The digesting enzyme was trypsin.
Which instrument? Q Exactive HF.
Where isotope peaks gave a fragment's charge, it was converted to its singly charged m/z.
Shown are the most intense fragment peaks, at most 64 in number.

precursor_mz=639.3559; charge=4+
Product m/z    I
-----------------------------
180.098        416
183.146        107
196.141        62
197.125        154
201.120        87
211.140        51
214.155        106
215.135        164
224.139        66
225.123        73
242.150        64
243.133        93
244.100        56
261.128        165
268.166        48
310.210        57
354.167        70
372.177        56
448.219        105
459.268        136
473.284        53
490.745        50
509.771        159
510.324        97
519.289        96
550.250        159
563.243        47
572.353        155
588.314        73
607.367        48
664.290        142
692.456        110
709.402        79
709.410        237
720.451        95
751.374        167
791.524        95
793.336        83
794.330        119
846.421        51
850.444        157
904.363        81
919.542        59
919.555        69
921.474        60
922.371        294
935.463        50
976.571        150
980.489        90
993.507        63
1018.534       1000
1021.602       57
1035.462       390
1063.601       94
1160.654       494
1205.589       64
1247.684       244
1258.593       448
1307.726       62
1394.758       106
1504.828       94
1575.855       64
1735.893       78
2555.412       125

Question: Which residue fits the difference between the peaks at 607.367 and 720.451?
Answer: With a residue mass of 113.084, leucine or isoleucine (L/I) matches the gap of 113.084.

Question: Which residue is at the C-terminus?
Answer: R, arginine.

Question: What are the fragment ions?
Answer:
459.268	y4
572.353	y5 +L
709.410	y6 +H
919.542	y8 +PI
976.571	y9 +G
1063.601	y10 +S
1160.654	y11 +P
1247.684	y12 +S
709.402	y14^2 +GL
1504.828	y15 +S
1575.855	y16 +A
1735.893	y17 +C(cam)
607.367	b6
720.451	b7 +I
1307.726	b13
1394.758	b14 +S
692.456	a7
268.166	int(GPI)
310.210	int(PIV)

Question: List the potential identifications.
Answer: {"RAPGKPIVC(cam)ASGLSPSGPIHLGNLR": "99%"}

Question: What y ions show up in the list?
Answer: y4, y5, y6, y8, y9, y10, y11, y12, y14, y15, y16 and y17.

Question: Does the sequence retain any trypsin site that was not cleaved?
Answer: missed=1; after R1.